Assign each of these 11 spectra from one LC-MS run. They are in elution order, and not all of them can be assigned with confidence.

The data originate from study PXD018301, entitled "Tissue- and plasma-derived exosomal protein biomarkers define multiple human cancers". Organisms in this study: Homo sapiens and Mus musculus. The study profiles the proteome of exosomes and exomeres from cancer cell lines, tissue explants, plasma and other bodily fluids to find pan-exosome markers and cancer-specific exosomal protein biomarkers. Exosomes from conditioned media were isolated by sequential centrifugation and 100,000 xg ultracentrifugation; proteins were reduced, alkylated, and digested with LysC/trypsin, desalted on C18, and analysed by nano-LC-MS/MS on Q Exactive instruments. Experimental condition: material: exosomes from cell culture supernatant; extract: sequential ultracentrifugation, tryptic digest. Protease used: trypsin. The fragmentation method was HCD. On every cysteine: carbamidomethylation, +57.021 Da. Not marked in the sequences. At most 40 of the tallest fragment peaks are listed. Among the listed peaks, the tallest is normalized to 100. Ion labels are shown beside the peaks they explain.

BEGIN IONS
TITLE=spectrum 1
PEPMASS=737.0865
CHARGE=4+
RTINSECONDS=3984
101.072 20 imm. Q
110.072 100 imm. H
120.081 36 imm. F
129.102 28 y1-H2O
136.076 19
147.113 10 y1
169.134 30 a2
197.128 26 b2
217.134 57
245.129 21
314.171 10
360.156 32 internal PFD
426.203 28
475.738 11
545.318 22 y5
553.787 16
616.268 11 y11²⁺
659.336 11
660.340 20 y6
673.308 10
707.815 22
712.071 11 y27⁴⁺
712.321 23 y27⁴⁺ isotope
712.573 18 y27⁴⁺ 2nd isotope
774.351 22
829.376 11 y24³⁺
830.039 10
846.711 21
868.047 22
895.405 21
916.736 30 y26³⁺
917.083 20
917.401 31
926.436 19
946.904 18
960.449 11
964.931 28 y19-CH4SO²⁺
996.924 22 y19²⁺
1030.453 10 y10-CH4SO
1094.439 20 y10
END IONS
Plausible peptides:
* VPFDAATLHTSTAMAAQHGM(ox)DDDGRGQK via the M+1 peak - 75%
* VPFDAATLHTSTAMAAQ(deam)HGM(ox)DDDGRGQK - 10%
Either deamidation, or the instrument picked a heavier isotope.

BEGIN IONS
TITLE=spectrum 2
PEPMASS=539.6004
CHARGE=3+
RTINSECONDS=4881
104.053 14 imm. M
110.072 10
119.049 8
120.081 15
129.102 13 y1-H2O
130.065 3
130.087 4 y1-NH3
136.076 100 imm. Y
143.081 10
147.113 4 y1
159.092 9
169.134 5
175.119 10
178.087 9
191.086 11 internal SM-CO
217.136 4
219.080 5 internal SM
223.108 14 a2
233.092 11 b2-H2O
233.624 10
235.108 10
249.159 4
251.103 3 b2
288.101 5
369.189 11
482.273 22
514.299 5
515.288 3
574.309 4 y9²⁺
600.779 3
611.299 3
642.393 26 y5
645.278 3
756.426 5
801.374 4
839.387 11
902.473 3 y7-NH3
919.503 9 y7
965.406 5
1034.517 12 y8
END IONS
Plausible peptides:
* YSSMIDYNPLERK via the M+1 peak - 99%

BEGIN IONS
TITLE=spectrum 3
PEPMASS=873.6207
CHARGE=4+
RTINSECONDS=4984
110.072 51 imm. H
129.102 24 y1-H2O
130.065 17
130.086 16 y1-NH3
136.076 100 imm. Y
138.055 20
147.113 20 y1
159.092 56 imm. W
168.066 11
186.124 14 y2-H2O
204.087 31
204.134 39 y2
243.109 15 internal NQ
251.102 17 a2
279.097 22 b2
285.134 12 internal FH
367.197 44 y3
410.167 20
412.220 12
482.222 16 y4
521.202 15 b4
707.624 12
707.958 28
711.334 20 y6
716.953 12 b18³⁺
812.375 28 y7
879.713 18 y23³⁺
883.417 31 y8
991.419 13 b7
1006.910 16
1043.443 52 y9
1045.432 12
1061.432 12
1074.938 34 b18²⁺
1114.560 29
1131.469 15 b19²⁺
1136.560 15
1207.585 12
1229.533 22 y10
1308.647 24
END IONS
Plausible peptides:
* YDNQWFHGCTSTGREDGHLWCATTQDYGK via the M+1 peak - 99%

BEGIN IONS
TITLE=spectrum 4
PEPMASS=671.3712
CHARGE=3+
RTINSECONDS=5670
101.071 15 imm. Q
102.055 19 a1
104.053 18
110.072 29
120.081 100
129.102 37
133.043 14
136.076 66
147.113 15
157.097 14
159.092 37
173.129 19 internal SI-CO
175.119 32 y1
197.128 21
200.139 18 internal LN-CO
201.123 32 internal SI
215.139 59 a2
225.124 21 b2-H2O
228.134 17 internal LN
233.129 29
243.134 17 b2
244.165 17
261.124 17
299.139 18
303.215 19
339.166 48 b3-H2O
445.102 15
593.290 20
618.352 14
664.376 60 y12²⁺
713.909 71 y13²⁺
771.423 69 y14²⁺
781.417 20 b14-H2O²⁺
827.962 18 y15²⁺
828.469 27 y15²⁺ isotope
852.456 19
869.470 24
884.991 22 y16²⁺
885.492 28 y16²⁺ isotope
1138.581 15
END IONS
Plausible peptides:
* ELNLDVSIQLPSRNSAVR via the M+1 peak - 90%

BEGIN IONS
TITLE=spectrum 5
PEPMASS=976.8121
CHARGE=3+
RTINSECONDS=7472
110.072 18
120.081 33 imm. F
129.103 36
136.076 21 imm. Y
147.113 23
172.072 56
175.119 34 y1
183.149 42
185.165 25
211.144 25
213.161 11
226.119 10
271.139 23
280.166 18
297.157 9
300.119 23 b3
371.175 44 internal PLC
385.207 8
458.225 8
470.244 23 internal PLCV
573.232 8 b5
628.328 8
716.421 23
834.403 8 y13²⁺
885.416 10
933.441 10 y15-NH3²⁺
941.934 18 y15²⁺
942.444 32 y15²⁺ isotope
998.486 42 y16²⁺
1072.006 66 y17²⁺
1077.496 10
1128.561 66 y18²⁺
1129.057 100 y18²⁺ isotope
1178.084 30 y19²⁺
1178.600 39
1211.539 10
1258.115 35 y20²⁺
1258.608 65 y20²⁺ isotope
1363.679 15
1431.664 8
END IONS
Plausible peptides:
* SDPLCVLFLNTSGQQWYEVERTER via the M+1 peak - 90%

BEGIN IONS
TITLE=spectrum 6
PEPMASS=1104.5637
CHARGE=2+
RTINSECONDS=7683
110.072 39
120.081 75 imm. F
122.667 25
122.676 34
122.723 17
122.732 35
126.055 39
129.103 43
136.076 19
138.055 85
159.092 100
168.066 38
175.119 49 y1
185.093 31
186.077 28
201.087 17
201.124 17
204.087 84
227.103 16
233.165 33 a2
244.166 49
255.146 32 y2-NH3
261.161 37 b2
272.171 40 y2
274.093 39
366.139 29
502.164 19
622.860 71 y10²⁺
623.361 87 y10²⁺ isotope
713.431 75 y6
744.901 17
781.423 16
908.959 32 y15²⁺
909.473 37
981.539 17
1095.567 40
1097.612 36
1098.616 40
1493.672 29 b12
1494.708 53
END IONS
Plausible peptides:
* LFEAEEQDLFRDIQSLPR via the M+2 peak - 90%

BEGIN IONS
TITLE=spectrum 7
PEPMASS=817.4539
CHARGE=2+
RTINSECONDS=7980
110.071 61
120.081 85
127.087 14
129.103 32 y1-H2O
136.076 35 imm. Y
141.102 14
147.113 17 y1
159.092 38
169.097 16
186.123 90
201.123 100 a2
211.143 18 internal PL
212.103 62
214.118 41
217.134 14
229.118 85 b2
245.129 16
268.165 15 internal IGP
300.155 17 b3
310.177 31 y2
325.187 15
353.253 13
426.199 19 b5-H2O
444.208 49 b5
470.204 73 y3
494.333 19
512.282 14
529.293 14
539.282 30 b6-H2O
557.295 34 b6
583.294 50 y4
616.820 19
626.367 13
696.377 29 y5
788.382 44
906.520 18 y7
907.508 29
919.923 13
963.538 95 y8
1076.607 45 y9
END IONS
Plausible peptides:
* DLASGLIGPLLICYK via the M+1 peak - 99%

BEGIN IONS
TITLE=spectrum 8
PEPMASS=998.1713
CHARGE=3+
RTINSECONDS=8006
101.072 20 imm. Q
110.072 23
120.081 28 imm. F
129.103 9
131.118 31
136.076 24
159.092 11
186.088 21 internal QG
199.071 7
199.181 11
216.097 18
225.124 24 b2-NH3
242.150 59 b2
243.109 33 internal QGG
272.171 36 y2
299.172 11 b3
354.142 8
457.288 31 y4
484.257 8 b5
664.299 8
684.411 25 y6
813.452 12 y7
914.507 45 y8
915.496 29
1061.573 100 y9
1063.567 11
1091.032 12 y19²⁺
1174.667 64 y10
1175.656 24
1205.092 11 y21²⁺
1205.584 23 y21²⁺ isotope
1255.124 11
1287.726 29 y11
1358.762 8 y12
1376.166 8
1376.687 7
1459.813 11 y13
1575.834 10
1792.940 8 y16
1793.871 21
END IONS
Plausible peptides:
* IQGGQVDIDCLSMDTALIFTENIGKPR via the M+1 peak - 99%

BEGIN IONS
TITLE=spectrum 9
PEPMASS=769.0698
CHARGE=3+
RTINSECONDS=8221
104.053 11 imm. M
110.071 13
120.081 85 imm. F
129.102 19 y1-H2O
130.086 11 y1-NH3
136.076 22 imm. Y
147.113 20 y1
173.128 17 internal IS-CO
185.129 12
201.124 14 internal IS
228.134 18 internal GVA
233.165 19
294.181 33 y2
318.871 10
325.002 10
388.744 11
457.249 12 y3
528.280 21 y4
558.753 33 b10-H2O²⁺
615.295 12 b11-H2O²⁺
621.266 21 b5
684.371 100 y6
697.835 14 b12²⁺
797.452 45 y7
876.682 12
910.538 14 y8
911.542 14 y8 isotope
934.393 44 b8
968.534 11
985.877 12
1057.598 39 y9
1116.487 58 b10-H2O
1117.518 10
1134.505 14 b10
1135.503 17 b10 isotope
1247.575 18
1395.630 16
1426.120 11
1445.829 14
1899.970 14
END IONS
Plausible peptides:
* STREM(ox)PSEISIFLLGVAYFK via the M+1 peak - 99%

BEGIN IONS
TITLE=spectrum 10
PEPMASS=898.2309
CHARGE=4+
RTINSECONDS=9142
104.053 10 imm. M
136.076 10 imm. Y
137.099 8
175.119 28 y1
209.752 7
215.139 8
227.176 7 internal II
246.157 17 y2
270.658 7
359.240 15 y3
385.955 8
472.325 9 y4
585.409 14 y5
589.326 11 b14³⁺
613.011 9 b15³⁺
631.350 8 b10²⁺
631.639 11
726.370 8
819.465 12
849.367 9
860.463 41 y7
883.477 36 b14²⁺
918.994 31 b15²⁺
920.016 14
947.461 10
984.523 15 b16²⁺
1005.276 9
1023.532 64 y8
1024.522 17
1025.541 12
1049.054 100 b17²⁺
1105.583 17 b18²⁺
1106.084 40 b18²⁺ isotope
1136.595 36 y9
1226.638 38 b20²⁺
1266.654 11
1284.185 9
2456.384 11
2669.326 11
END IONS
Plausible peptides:
* IRVEHIIREDYLVEAMEILELYCDLLLAR via the M+2 peak - 99%

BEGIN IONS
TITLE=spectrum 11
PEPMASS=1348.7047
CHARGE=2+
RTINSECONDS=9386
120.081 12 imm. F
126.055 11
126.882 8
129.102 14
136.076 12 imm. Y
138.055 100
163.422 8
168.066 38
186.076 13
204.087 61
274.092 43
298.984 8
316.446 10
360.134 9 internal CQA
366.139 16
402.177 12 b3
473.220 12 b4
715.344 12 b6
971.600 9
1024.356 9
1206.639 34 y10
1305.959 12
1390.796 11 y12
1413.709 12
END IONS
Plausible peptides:
* ICQAIEAYDLQALGLDFLELLMR via the M+1 peak - 60%